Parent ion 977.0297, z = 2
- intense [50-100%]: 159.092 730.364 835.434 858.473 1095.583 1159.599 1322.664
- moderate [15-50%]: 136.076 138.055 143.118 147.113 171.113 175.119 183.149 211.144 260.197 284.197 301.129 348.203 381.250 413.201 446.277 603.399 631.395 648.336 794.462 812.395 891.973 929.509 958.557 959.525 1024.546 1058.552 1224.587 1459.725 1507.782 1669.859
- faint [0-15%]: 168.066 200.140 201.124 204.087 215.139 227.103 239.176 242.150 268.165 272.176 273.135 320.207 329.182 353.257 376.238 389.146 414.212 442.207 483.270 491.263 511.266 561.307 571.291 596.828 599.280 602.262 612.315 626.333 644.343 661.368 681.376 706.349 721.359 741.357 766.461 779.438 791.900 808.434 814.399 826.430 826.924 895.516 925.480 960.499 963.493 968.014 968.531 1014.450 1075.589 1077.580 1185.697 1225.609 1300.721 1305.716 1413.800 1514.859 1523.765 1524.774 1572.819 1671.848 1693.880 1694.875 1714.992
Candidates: {"GILPLHYTEAPLSDWLK": 0.99}
PTMs: none
Elemental formula: C93H141N21O25
Calculated mass: 1952.0407 Da
Explained intensity: 73%
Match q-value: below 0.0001
Precursor neutral mass: 1952.045 Da
Assigned peaks: 136.076 is imm. Y; 143.118 is a2; 147.113 is y1; 159.092 is imm. W; 171.113 is b2; 183.149 is internal-LP-CO; 201.124 is internal-LS; 211.144 is internal-LP; 260.197 is y2; 273.135 is internal-HY-CO; 284.197 is b3; 301.129 is internal-HY; 348.203 is internal-PLH; 353.257 is a4; 381.250 is b4; 389.146 is internal-SDW; 413.201 is internal-PLSD; 414.212 is internal-LHY; 446.277 is y3; 511.266 is internal-PLHY; 561.307 is y4; 596.828 is b11++; 599.280 is internal-PLSDW; 603.399 is a6; 612.315 is internal-PLHYT; 631.395 is b6; 648.336 is y5; 721.359 is y12-H2O++; 730.364 is y12++; 741.357 is internal-PLHYTE; 766.461 is a7; 794.462 is b7; 826.430 is y14-H2O++; 826.924 is y14-NH3++; 835.434 is y14++; 858.473 is y7; 891.973 is y15++; 929.509 is y8; 968.014 is p-H2O++; 1024.546 is b9; 1058.552 is y9; 1077.580 is b10-H2O; 1095.583 is b10; 1159.599 is y10; 1305.716 is b12; 1322.664 is y11; 1459.725 is y12; 1507.782 is b14; 1572.819 is y13; 1669.859 is y14

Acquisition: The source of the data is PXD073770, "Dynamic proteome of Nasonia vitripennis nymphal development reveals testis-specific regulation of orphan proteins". The specimen is from Nasonia vitripennis. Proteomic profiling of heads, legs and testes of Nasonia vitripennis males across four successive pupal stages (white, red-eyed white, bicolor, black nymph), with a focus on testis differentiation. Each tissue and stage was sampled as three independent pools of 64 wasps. Peptides were produced with trypsin as the protease. Mass spectrometer: Q Exactive HF.